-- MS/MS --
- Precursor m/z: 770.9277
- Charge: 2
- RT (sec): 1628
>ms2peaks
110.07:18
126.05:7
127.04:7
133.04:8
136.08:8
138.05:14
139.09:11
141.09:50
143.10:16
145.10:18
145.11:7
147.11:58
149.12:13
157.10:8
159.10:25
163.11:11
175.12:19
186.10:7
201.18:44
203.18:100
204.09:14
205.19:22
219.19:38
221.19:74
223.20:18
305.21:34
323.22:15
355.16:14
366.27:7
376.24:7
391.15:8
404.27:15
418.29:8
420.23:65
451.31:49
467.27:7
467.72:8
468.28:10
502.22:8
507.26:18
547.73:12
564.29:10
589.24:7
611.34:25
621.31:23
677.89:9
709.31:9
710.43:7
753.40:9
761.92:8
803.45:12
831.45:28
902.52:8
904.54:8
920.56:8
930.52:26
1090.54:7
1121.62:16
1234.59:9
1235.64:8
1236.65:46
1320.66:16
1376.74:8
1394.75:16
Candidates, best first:
1) (itraq8)-DGGSPLVC(cam)K(itraq8), probability 0.95
Modifications: an iTRAQ 8-plex tag on the N-terminus, carbamidomethylation on C8 and an iTRAQ 8-plex tag on K9 | Mass error: -8.6 ppm | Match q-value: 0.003 | Protein match: Serine protease (C7M84_006352, A0A423TF87) | Protein positions: 335-343 | Observed mass: 1539.841 Da
Assigned peaks: y_1 = 451.31, y_2 = 611.34, y_3 = 710.43, y_5 = 920.56, y_8 = 1121.62, b_1 = 420.23, b_4 = 621.31, b_6 = 831.45, b_7 = 930.52, b_8 = 1090.54, a_6 = 803.45, a_7 = 902.52, prec-H2O 2+ = 761.92, immonium C(cam) = 133.04

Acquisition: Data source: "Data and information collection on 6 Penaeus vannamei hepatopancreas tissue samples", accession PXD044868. In terms of species, the sample is from Penaeus vannamei. Sample details: material: hepatopancreas; treatment: white spot syndrome virus infection; time: 12 h post infection. enzyme=trypsin. The experiment used Q Exactive HF as its mass spectrometer.